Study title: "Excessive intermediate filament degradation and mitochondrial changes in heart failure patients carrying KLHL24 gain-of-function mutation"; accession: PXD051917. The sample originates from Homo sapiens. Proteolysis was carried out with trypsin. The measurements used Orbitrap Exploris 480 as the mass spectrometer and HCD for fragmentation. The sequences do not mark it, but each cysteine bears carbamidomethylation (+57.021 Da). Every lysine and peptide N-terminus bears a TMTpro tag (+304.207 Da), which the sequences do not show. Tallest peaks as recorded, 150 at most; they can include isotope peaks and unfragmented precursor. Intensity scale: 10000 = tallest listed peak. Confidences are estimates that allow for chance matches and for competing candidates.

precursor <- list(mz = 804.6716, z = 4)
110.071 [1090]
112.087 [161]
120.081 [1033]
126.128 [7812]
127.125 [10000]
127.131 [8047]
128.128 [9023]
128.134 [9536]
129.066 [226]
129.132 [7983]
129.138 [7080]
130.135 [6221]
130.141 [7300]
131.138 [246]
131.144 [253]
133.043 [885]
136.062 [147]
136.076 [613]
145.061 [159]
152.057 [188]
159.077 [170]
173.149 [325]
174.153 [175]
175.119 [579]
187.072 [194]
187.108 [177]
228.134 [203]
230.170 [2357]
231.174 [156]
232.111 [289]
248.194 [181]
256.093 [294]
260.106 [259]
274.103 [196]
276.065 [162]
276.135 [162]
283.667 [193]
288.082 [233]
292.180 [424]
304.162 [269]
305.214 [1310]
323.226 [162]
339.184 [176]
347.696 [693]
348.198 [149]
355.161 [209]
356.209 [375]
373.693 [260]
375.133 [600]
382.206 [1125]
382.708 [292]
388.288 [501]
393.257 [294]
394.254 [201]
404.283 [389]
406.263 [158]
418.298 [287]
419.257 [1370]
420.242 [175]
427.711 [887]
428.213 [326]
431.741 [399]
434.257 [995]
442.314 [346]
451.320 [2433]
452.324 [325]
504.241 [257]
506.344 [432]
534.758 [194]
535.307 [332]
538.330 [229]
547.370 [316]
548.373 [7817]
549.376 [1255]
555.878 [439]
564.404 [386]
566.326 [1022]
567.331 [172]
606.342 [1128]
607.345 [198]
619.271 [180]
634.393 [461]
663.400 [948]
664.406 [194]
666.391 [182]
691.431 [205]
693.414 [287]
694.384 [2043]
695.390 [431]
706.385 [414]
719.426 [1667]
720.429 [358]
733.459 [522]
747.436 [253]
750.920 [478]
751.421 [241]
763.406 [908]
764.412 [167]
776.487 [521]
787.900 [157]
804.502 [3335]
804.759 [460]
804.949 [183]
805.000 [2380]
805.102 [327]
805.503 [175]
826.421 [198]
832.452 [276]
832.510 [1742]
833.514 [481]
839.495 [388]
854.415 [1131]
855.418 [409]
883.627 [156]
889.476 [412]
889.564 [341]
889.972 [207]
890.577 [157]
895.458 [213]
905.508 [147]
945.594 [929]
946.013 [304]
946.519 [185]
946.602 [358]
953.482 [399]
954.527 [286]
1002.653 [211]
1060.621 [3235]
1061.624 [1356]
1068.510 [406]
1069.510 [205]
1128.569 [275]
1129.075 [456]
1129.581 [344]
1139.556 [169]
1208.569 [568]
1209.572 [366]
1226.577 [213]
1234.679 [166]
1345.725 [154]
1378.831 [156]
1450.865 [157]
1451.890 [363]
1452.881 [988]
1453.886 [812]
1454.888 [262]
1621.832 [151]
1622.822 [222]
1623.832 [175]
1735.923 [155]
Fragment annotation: immonium F = 120.08; reporter ion = 126.13; reporter ion = 127.13; reporter ion = 127.13; reporter ion = 128.13; reporter ion = 128.13; reporter ion = 129.13; reporter ion = 129.14; reporter ion = 130.14; reporter ion = 130.14; reporter ion = 131.14; reporter ion = 131.14; immonium C(cam) = 133.04; immonium Y = 136.08; int. DAS-H2O = 256.09; int. DAS = 274.10; cleaved tag = 305.21; int. CVD = 375.13; b1 = 419.26; y2^2+ = 442.31; y1 = 451.32; y1 isotope = 452.32; y3^2+ = 506.34; a2 = 538.33; y4-NH3^2+ = 547.37; y4^2+ = 555.88; b2 = 566.33; b2 isotope = 567.33; a3 = 666.39; y6^2+ = 693.41; b3 = 694.38; b3 isotope = 695.39; y7^2+ = 750.92; y7^2+ isotope = 751.42; a4 = 826.42; y8^2+ = 832.45; b4 = 854.42; b4 isotope = 855.42; y2 = 883.63; y9^2+ = 889.48; y9^2+ isotope = 889.97; y10^2+ = 946.01; y10^2+ isotope = 946.52; b5 = 953.48; b6 = 1068.51; b6 isotope = 1069.51; b7 = 1139.56; b8-H2O = 1208.57; b8-H2O isotope = 1209.57; b8 = 1226.58
Putative peptide: NFQCVDASVLNYDCDVQKK
Probability: 99%
Mods: only the fixed ones
Monoisotopic mass: 3214.6573 Da
Intensity explained: 63%
Species: Homo sapiens
Neutral mass: 3214.657 Da
Order not shown by the fragments: C14-D15
Likely also present: VMVVVTDGESHDGSMLK/3 at m/z 804.76, with y2 = 564.40; b3 = 634.39; b4 = 733.46; y5 = 839.50; y6 = 954.53